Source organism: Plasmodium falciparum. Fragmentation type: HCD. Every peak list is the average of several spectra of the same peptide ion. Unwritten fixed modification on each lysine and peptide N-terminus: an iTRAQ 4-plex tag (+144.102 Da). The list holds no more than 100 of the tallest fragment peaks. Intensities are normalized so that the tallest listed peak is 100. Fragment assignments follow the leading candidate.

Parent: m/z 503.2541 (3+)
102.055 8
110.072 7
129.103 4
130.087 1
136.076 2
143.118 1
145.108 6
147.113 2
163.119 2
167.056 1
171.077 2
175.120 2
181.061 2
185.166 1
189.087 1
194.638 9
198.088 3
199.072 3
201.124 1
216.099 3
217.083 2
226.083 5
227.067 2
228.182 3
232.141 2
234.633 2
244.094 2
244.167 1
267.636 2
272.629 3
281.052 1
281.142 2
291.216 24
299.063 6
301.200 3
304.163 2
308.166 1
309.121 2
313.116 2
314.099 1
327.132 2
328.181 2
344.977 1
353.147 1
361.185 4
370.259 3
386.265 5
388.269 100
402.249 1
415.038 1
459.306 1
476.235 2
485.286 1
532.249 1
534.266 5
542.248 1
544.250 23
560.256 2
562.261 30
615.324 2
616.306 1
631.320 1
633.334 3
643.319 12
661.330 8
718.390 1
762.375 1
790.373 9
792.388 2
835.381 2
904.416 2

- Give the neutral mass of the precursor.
  1506.740 Da [(m/z − 1.00728) × 3].

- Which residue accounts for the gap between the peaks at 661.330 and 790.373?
  Subtraction gives 129.043, which matches the residue mass of glutamate (E) (129.043).

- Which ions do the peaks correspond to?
  388.269: y2 | 562.261: b4 | 291.216: y1 | 544.250: b4-H2O | 643.319: b5-H2O | 790.373: b6 | 194.638: y2²⁺ | 661.330: b5 | 102.055: E immonium | 145.108: cleaved tag | 226.083: internal-EN-H2O | 534.266: a4 | 361.185: b2 | 216.099: internal-NT | 199.072: internal-TD-H2O | 633.334: a5 | 370.259: y2-H2O | 198.088: internal-NT-H2O | 904.416: b7 | 232.141: b1 | 244.094: internal-EN | 217.083: internal-TD | 485.286: y3-H2O | 718.390: y5 | 189.087: internal-TD-CO | 762.375: a6

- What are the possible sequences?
  SENSVENTDPK (prob. 99%)